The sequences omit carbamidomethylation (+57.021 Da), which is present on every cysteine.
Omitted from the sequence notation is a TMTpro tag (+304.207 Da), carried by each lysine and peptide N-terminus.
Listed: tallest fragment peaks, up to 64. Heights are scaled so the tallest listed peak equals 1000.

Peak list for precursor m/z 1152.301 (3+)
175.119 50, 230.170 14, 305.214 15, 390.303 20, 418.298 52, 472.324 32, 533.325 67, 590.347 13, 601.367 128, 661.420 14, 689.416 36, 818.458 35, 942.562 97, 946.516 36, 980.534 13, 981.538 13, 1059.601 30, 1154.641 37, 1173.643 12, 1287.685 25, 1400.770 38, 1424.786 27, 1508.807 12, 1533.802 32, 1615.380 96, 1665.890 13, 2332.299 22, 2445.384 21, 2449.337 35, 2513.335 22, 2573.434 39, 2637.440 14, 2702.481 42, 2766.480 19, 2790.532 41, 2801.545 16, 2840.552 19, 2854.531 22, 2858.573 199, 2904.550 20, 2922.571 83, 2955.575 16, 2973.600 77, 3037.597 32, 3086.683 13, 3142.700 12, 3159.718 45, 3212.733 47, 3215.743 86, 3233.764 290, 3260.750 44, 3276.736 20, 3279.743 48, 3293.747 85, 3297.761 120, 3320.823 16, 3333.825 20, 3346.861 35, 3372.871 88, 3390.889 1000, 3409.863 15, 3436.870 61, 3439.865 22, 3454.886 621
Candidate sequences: {"IDGVEQLNNILVIGM(ox)TNRPDLIDEALLR": 0.99}
Elemental formula: C144[13C]7H257N39[15N]2O48S; Calculated monoisotopic mass: 3453.8826 Da; Share of listed intensity explained: 48%; Bonds covered: 16 of 27; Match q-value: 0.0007; Precursor neutral mass: 3453.881 Da; Residues whose order the peaks leave open: L11-T16, N17-R18, P19-D20, L21-D23, A25-L27
Assignments:
175.119: y1
305.214: intact tag
390.303: a1
418.298: b1
472.324: y4
533.325: b2
590.347: b3
601.367: y5
661.420: a4
689.416: b4
818.458: b5
942.562: y8
946.516: b6
1059.601: b7
1154.641: y10
1173.643: b8
1287.685: b9
1400.770: b10
1424.786: y12
1508.807: y13-NH3
1665.890: y15-CH4SO
2332.299: y21-CH4SO
2445.384: y22-CH4SO
2449.337: b20-CH4SO
2513.335: b20
2573.434: y23-CH4SO
2637.440: y23
2702.481: y24-CH4SO
2766.480: y24
2790.532: b23-CH4SO
2801.545: y25-CH4SO
2854.531: b23
2858.573: y26-CH4SO
2904.550: y26-H2O
2922.571: y26
2973.600: y27-CH4SO
3037.597: y27
3454.886: parent

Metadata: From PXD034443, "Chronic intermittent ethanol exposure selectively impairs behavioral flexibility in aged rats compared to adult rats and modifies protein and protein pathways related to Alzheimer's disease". Species sampled: Rattus norvegicus. Sample details: material: hippocampus; time: aged (70 weeks old at start); tmt mix: ethanol gavage and water gavage rats; fraction: 6. Digested with trypsin. Spectrometer: Q Exactive HF.